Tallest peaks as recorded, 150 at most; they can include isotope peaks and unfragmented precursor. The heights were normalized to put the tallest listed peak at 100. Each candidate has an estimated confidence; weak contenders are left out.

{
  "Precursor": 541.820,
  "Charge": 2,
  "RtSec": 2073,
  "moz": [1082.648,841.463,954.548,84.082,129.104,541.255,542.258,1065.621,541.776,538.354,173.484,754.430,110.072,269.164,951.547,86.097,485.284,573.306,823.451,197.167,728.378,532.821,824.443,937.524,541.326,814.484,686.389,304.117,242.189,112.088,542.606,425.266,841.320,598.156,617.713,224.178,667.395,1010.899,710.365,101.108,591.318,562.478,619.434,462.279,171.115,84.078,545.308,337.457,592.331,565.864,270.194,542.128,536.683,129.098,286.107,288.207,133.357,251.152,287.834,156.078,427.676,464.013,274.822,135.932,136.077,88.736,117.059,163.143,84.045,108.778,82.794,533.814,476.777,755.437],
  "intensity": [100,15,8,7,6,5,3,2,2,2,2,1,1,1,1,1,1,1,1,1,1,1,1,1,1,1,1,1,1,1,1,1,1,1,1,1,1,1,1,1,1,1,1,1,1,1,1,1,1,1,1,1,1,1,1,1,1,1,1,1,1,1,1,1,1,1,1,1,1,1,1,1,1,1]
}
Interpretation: KLSSEIRHL (secure, 99%)
Monoisotopic mass: 1081.6244 Da | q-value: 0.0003 | Source protein: Something about silencing protein 10 (UTP3, Q9NQZ2) | Protein positions: 317-325 | Taxon: Homo sapiens | Measured neutral mass: 1081.625 Da | Order not shown by the fragments: none
Interpreted peaks:
84.045: E-H2O immonium
84.082: K-NH3 immonium
86.097: L/I immonium
101.108: a1
110.072: H immonium
112.088: R-NH3 immonium
224.178: b2-H2O
242.189: b2
251.152: y2-H2O
269.164: y2
286.107: SSE-H2O internal
304.117: SSE internal
425.266: y3
532.821: prec-H2O²⁺
538.354: y4
667.395: y5
754.430: y6
755.437: y6 iso1
814.484: b7
823.451: y7-H2O
824.443: y7-NH3
841.463: y7
937.524: y8-NH3
951.547: b8
954.548: y8
1082.648: prec

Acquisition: The biological source of the sample is Homo sapiens. Sample details: run type: fraction series; strain: SK-N-MC expressing HLA-A*02:01; material: cells; health: Ewing sarcoma; treatment: untreated; extract: HLA class I peptides (bb7.2 immunoprecipitation); fraction: 7. Which protease was used? None; the peptides were measured undigested. Run on Orbitrap Fusion.